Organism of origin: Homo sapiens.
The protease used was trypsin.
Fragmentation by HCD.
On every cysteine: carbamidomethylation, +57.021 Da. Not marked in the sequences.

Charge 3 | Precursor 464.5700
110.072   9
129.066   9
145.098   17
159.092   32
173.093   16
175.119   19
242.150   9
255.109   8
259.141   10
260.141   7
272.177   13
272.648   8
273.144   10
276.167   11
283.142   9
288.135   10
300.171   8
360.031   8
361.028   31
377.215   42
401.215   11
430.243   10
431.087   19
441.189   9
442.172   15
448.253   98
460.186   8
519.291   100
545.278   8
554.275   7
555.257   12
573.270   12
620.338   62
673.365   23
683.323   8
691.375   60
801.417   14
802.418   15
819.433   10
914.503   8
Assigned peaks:
- int. AT-CO, 145.098
- imm. W, 159.092
- int. AT, 173.093
- y1, 175.119
- int. LQ, 242.150
- y2-NH3, 259.141
- int. TW-CO, 260.141
- int. WL-CO, 272.177
- y2, 276.167
- int. TW, 288.135
- int. WL, 300.171
- y3, 377.215
- y8-H2O²⁺, 401.215
- y4-H2O, 430.243
- b4-H2O, 442.172
- y4, 448.253
- b4, 460.186
- y5, 519.291
- b5-H2O, 555.257
- b5, 573.270
- y6, 620.338
- y7-H2O, 673.365
- b6-H2O, 683.323
- y7, 691.375
- y8-H2O, 801.417
- y8-H2O 13C, 802.418
- y8, 819.433
- y9-H2O, 914.503
Best match: N[Deamidated]GTWLQATAATTR
Certainty: confident, 99%
Modified residues: deamidation on N1; Calculated mass: 1390.6841 Da; Bonds covered: 9 of 12; Source protein: Diphthine methyltransferase (DPH7, Q9BTV6); Neutral mass: 1390.688 Da